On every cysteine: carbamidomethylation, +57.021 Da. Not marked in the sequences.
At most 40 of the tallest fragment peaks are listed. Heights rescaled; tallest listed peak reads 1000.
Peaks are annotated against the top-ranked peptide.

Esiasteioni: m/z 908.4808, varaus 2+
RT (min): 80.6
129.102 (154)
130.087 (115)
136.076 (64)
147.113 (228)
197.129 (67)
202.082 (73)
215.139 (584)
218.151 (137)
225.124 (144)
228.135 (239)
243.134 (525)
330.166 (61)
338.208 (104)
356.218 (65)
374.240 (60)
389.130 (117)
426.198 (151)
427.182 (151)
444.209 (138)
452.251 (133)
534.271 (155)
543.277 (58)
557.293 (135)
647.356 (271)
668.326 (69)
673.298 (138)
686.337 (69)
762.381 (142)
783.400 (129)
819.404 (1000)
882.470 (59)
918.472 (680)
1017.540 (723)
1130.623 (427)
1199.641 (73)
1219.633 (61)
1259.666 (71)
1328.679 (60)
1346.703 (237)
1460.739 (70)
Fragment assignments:
ion	m/z
y1-H2O	129.102
y1-NH3	130.087
y1	147.113
internal-NS	202.082
a2	215.139
b2-H2O	225.124
internal-LN	228.135
b2	243.134
internal-SEI	330.166
b3-H2O	338.208
b3	356.218
y3	374.240
internal-LNSE	444.209
b4-H2O	452.251
y4	534.271
b5	557.293
y5	647.356
b6-H2O	668.326
b6	686.337
y6	762.381
y7	819.404
y8	918.472
y9	1017.540
y10	1130.623
y11	1259.666
y12-H2O	1328.679
y12	1346.703
y13	1460.739
Top hit: EILNSEIVVGDLCQVK
P(correct): 0.99
Molecular formula: C78H134N20O27S
Calculated mass: 1814.9448 Da
Mass error: +1.2 ppm
Matched intensity: 85%
Bond coverage: 13 of 15
Observed mass: 1814.947 Da

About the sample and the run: The digestion used trypsin. The instrument in this experiment was Q Exactive.